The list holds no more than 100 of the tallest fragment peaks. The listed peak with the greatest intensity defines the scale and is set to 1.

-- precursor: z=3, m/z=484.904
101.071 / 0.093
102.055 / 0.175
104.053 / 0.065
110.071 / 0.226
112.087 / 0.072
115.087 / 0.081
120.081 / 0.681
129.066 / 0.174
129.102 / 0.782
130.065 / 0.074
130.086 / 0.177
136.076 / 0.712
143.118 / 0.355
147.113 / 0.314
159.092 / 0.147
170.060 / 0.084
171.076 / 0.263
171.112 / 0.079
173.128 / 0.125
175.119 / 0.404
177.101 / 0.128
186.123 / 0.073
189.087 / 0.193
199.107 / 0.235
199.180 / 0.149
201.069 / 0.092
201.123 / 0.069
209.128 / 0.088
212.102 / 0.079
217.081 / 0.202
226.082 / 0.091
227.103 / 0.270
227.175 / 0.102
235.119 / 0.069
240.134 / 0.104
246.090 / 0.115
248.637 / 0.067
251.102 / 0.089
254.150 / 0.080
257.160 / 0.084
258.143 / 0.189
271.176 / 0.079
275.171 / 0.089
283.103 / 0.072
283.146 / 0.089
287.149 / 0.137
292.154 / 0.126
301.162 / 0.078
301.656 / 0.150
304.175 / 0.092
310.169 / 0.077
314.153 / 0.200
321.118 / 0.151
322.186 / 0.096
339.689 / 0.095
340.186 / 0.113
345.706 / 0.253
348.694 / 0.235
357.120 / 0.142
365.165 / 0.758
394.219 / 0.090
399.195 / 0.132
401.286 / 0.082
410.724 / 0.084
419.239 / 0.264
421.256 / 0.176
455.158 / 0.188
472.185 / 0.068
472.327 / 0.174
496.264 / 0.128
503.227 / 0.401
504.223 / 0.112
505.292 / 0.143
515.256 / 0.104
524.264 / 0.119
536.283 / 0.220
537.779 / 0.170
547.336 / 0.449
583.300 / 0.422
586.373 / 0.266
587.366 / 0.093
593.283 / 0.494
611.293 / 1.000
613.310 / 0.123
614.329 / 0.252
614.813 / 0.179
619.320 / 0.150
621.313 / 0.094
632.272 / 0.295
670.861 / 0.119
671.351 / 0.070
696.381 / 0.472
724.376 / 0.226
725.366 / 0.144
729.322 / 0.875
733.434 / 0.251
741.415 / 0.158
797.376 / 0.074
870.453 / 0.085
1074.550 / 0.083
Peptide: FRGYSIPEC(nem)QK
Probability correct: 99%
Other candidates: n/a
Modifications: N-ethylmaleimide on C9 | Calculated mass: 1451.6867 Da | Explained intensity: 46%
Explained peaks: immonium Q = 101.071 | immonium E = 102.055 | immonium R-NH3 = 112.087 | immonium F = 120.081 | y1-H2O = 129.102 | y1-NH3 = 130.086 | immonium Y = 136.076 | y1 = 147.113 | y2-H2O = 257.160 | y2-NH3 = 258.143 | y2 = 275.171 | b2-NH3 = 287.149 | b2 = 304.175 | IPE internal = 340.186 | y5++ = 365.165 | PEC(nem) internal = 455.158 | a4 = 496.264 | y3 = 503.227 | b4 = 524.264 | a5 = 583.300 | b5-H2O = 593.283 | b5 = 611.293 | y4 = 632.272 | a6 = 696.381 | b6 = 724.376 | y5 = 729.322

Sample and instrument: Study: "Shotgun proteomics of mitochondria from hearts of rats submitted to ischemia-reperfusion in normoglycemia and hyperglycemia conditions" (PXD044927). The analysed material came from Rattus norvegicus. Study of how hyperglycemia affects heart sensitivity to ischemia-reperfusion. Isolated rat hearts were perfused ex vivo with normoglycemic or hyperglycemic Krebs-Henseleit buffer and submitted to ischemia-reperfusion, and cardiac mitochondria were analysed by label-free shotgun proteomics. Sample conditions: material: cardiac mitochondria; treatment: ex vivo ischemia-reperfusion; medium: hyperglycemic Krebs-Henseleit buffer. Digest: trypsin. Mass spectrometer: Q Exactive HF.